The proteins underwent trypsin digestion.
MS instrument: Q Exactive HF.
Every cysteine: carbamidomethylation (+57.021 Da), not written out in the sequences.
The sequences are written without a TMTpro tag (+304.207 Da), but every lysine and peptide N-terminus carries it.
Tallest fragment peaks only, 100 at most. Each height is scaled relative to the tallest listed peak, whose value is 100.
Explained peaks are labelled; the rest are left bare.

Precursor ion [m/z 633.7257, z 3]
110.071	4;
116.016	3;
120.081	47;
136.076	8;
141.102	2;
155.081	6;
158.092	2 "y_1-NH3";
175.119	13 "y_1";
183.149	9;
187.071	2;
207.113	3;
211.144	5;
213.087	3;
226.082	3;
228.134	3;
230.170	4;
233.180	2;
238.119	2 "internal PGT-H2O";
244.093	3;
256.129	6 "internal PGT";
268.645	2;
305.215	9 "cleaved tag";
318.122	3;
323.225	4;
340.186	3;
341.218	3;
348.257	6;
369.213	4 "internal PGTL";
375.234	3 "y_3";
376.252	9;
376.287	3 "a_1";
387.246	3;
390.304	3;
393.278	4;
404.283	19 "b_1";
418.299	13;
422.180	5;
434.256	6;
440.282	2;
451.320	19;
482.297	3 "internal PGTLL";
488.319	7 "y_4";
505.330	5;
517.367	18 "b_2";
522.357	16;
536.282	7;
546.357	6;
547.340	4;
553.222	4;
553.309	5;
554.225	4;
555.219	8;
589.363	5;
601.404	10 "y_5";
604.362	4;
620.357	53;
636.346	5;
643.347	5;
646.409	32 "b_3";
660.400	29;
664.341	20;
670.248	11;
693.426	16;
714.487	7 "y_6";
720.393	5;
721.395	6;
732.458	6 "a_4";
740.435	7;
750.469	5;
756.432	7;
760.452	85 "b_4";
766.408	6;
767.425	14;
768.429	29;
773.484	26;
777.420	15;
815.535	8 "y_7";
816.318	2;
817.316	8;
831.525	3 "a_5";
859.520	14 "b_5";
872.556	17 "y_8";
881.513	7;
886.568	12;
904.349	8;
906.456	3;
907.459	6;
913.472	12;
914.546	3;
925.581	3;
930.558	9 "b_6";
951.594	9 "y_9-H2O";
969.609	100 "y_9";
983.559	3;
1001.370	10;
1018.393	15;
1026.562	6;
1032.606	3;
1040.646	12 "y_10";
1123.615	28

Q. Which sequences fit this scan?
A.
- VLENVAPGTLLLTVR (99%)

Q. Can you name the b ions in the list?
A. b1, b2, b3, b4, b5 and b6.

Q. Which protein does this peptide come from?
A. Protocadherin gamma a8 (Pcdhga8, I6LBX5), residues 251 to 265; it is shared, with other genes numbering 1.

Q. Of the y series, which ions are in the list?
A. y1, y3, y4, y5, y6, y7, y8, y9 and y10.

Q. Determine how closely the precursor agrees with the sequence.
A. We calculate m/z 633.7248, so the error is +1.4 ppm.